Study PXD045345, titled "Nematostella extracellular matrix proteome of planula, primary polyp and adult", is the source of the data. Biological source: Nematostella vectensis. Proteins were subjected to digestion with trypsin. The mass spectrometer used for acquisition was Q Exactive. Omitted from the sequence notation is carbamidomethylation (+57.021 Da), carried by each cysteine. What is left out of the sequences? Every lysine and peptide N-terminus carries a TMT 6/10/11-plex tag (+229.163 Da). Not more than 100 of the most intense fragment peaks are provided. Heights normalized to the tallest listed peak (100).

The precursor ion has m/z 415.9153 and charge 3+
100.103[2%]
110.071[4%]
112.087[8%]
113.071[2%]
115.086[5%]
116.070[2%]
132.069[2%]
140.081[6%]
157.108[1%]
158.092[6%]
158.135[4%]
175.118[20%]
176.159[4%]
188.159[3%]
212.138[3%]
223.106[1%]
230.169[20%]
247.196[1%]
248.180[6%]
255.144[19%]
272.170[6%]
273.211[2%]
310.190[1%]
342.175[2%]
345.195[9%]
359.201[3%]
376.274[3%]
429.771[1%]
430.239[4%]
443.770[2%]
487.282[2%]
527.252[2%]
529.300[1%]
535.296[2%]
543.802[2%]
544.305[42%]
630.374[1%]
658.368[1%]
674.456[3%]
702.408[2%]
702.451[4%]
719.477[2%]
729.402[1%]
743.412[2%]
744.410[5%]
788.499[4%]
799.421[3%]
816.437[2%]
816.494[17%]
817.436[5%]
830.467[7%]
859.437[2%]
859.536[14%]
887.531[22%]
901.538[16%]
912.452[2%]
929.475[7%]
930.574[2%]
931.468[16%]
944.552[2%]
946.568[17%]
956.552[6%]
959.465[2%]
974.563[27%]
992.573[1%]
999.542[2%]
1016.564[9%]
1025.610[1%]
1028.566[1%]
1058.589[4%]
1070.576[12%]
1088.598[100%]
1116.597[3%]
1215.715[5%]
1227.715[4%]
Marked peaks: y1 = 175.118 | y2 = 272.170 | y3 = 359.201 | y4 = 430.239 | y6 = 901.538 | b1 = 345.195 | b2 = 702.451 | b3 = 816.494 | b4 = 887.531 | b5 = 974.563 | y1-H2O = 157.108 | y1-NH3 = 158.092 | y2-NH3 = 255.144 | y3-NH3 = 342.175 | y5-NH3 = 527.252 | b5-H2O = 956.552 | a2 = 674.456 | a3 = 788.499 | a4 = 859.536 | a5 = 946.568 | int(KNAS) = 630.374 | immonium R-NH3 = 112.087 | cleaved tag = 230.169
Peptide matches:
1. DKNASPR	99%
Calculated monoisotopic mass: 1244.7243 Da
Intensity explained: 43%
Backbone bonds with an ion: 6 of 6
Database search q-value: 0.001
Observed mass: 1244.724 Da
Order not shown by the fragments: none